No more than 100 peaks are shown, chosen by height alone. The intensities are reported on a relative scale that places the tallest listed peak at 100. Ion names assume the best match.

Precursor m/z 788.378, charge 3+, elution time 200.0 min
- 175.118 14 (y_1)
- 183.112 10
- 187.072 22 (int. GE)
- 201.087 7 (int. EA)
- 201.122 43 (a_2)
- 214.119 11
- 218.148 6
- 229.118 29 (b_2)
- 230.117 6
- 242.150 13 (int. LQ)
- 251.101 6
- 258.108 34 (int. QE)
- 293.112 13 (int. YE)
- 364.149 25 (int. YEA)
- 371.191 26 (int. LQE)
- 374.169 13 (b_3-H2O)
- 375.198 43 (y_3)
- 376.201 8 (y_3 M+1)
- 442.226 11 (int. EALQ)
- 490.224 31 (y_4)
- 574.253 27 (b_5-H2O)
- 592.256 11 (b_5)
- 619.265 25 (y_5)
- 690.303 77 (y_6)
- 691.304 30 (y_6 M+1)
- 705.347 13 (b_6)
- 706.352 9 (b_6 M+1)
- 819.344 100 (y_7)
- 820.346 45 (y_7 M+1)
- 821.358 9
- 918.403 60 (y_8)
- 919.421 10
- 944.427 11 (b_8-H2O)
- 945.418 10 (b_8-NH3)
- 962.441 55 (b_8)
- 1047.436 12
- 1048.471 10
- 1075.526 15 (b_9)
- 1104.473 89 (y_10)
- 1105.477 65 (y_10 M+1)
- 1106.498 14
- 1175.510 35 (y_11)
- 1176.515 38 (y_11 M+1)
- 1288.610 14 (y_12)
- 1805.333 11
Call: EVYEALQELLAGEVEAEDAER (99%)
Chemical formula: C101H159N25O40; Monoisotopic mass: 2362.1176 Da; Share of listed intensity explained: 91%; Neutral mass: 2362.112 Da

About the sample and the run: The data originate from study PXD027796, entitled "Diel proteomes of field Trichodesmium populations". Sample conditions: organism: Trichodesmium; material: colonies of mixed morphology; setting: open ocean surface, subtropical Atlantic; extract: SDS protein extract, tryptic digest. The digesting enzyme was trypsin. For these measurements the instrument was Q Exactive HF.